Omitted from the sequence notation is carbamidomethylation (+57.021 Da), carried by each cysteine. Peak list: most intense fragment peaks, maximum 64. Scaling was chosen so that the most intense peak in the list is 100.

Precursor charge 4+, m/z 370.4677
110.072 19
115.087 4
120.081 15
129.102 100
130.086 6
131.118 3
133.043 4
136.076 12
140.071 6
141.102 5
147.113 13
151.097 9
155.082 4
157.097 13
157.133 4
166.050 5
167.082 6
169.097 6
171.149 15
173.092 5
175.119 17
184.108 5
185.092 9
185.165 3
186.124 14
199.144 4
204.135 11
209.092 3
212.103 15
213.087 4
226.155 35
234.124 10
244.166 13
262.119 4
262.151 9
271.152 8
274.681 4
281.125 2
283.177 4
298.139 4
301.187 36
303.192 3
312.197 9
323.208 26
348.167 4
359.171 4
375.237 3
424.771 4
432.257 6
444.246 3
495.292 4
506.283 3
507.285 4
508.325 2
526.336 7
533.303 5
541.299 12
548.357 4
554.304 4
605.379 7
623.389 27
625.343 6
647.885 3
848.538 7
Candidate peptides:
1. SPNFGKPKPPKPGK (confidence 99%)
Modified residues: none
Elemental formula: C69H111N19O17
Calculated monoisotopic mass: 1477.8405 Da
Cleavages seen: 7 of 13
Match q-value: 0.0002
Precursor neutral mass: 1477.842 Da
Peak annotations:
imm(F) 120.081
y1-H2O 129.102
y1-NH3 130.086
y1 147.113
y3 2+ 151.097
a2 157.097
b2-H2O 167.082
b2 185.092
y2-H2O 186.124
y2 204.135
b3-H2O 281.125
y3-H2O 283.177
y3 301.187
y6 2+ 312.197
internal-PKP 323.208
internal-PNF 359.171
y8 2+ 424.771
y12 3+ 432.257
y5 526.336
internal-PKPPK 548.357
y6 623.389
y12 2+ 647.885
y8 848.538

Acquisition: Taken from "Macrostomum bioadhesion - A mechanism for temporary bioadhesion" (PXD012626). Sample organism: Macrostomum lignano. Conditions of this sample: strain: DV1; material: tail tissue; extract: deglycosylated. Peptides were generated by digestion with trypsin. Setup: Q Exactive, HCD.